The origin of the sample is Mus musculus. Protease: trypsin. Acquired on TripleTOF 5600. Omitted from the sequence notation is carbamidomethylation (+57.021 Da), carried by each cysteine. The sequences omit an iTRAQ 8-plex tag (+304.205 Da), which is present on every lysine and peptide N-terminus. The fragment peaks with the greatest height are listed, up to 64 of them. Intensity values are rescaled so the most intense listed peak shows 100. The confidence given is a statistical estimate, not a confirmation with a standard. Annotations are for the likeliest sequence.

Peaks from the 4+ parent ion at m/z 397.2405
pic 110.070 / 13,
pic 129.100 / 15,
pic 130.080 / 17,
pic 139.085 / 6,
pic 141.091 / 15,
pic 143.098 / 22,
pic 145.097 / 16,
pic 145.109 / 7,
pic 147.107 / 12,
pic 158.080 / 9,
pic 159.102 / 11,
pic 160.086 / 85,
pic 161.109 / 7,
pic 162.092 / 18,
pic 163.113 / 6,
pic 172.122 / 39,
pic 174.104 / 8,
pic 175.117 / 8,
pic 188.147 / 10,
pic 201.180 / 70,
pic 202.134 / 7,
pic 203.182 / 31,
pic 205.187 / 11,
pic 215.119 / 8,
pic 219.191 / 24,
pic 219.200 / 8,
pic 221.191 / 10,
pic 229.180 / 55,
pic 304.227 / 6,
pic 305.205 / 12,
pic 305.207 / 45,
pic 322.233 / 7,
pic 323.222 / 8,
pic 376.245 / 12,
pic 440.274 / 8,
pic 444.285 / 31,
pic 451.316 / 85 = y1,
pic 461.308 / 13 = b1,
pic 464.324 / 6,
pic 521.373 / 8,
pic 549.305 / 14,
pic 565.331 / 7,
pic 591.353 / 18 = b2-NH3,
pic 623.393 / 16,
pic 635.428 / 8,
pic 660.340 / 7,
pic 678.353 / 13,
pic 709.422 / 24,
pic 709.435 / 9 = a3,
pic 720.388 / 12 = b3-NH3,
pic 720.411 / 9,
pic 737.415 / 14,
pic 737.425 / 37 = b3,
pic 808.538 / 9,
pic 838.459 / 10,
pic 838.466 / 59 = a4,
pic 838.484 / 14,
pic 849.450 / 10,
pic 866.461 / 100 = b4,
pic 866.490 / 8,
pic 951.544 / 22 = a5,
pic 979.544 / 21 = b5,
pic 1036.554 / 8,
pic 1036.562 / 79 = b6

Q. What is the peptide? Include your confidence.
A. RFEELGVK (confidence 99%)